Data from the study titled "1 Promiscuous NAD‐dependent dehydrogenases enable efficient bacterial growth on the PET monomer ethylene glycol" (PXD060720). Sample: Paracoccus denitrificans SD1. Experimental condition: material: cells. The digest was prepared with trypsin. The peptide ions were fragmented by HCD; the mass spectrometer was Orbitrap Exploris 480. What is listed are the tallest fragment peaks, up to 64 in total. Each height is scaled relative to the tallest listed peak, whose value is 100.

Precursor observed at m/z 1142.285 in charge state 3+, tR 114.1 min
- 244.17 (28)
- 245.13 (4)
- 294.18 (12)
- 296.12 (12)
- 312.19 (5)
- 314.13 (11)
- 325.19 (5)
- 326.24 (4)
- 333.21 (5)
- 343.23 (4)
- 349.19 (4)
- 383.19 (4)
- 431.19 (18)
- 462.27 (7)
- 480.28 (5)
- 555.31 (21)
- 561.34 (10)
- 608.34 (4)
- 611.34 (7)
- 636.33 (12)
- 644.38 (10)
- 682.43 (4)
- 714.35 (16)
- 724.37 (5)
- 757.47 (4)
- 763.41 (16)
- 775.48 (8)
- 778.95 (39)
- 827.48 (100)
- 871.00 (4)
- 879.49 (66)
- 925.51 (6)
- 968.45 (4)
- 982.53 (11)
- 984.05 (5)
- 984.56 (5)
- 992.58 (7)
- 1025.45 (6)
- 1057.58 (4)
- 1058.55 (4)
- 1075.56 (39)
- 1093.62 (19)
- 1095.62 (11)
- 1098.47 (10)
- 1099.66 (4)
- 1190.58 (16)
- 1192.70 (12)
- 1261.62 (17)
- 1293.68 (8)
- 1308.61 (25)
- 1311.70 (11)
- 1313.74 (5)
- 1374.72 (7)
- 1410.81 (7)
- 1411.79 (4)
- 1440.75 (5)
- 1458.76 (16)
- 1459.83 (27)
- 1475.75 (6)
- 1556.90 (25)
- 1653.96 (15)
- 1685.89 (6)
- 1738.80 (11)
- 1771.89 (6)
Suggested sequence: LVLWGLDQGLSEFPESPPPGLVTIPNLPDVPK (confidence 0.99)
Share of listed intensity explained: 64%
Bond coverage: 17 of 31
Species: Paracoccus denitrificans
Residues whose order the peaks leave open: L1-L3, W4-L6, D7-Q8, S11-E12, P14-E15, P18-L21, P25-L27, P28-D29, P31-K32
Fragment matches:
* 244.17 = y(2)+
* 245.13 = internal-FP
* 294.18 = internal-TIP-H2O
* 296.12 = internal-PES-H2O
* 312.19 = internal-TIP
* 314.13 = internal-PES
* 325.19 = internal-IPN
* 326.24 = b(3)+
* 343.23 = y(3)+
* 349.19 = internal-PPPG
* 462.27 = internal-PPPGL
* 555.31 = y(5)+
* 561.34 = internal-PPPGLV
* 636.33 = internal-PNLPDV
* 644.38 = y(12)-H2O++
* 682.43 = b(6)+
* 778.95 = y(15)++
* 827.48 = y(16)++
* 871.00 = y(17)++
* 879.49 = y(8)+
* 925.51 = b(8)+
* 982.53 = b(9)+
* 984.05 = y(19)++
* 992.58 = y(9)+
* 1057.58 = y(20)++
* 1093.62 = y(10)+
* 1095.62 = b(10)+
* 1192.70 = y(11)+
* 1293.68 = b(12)-H2O+
* 1311.70 = b(12)+
* 1440.75 = b(13)-H2O+
* 1458.76 = b(13)+
* 1556.90 = y(15)+
* 1653.96 = y(16)+
* 1771.89 = b(16)+